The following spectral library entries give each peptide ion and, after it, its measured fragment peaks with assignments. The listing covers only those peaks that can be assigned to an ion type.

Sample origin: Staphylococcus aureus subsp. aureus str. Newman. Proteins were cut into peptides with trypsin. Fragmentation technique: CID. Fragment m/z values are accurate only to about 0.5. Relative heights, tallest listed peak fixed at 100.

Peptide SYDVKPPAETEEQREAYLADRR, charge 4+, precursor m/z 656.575
223.10 (8)[a2] 251.22 (4)[b2] 366.11 (19)[b3] 367.24 (2)[b3 13C] 465.22 (3)[b4] 645.47 (11)[y16+++] 678.03 (100)[y17+++] 714.76 (8)[y18-H2O+++ or y18-NH3+++] 720.71 (28)[y18+++] 791.91 (14)[y20+++]
967.76 (3)[y16++] 1016.03 (4)[y17++] 1147.28 (11)[b20++]
How sure: 0.99

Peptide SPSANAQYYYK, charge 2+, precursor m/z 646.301
254.13 (8)[b3-H2O] 292.22 (4)[y2-H2O] 310.21 (14)[y2] 325.21 (6)[b4-H2O] 343.21 (11)[b4] 440.26 (11)[b5-NH3] 457.32 (9)[b5] 473.35 (18)[y3] 511.36 (7)[b6-NH3] 528.36 (6)[b6]
554.28 (12)[y9++] 594.11 (15)[y10-H2O++] 603.04 (73)[y10++] 636.45 (70)[y4] 637.57 (100)[p-H2O++] 764.47 (35)[y5] 765.43 (5)[y5 13C] 819.47 (15)[b8] 820.51 (5)[b8 13C] 835.45 (42)[y6]
836.50 (22)[y6 13C] 949.50 (64)[y7] 950.54 (32)[y7 13C] 965.59 (8)[b9-NH3] 966.61 (4)[b9-NH3 13C] 982.55 (8)[b9] 1020.61 (33)[y8] 1021.64 (14)[y8 13C] 1090.59 (5)[y9-NH3] 1107.61 (35)[y9]
1108.53 (12)[y9 13C] 1128.57 (8)[b10-NH3] 1145.67 (7)[b10] 1146.67 (7)[b10 13C]
How sure: 0.99